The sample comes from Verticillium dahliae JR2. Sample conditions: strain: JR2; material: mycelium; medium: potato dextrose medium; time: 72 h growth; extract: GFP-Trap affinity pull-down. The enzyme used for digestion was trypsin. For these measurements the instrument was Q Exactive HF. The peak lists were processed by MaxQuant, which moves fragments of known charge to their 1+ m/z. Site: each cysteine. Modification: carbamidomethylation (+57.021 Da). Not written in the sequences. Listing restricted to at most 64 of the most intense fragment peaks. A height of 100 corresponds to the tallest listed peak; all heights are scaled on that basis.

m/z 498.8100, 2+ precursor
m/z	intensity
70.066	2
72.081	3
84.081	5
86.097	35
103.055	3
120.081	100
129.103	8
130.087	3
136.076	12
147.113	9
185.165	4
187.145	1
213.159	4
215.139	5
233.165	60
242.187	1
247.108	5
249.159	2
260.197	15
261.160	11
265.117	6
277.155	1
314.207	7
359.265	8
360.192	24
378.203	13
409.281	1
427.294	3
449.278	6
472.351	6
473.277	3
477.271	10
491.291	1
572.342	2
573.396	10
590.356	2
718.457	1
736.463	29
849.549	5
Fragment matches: 147.113 -> y1, 260.197 -> y2, 359.265 -> y3, 472.351 -> y4, 573.396 -> y5, 736.463 -> y6, 849.549 -> y7, 261.160 -> b2, 129.103 -> y1-H2O, 130.087 -> y1-NH3, 242.187 -> y2-H2O, 718.457 -> y6-H2O, 233.165 -> a2, 185.165 -> int LV-CO, 187.145 -> int TL-CO, 213.159 -> int LV, 215.139 -> int TL, 247.108 -> int YT-H2O, 249.159 -> int LY-CO, 265.117 -> int YT, 277.155 -> int LY, 314.207 -> int TLV, 360.192 -> int LYT-H2O, 378.203 -> int LYT, 427.294 -> int TLVL, 477.271 -> int YTLV, 491.291 -> int LYTL, 72.081 -> immonium V, 84.081 -> immonium K-NH3, 86.097 -> immonium L/I, 120.081 -> immonium F, 136.076 -> immonium Y
Candidate peptides:
1) FLYTLVLK (firm, 99%)
Mass error: -0.1 ppm
Explained intensity: 95%
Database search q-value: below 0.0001
From protein: 60S ribosomal protein L38 (BJF96_g6212, A0A2J8DC25)
Order taken from the database: none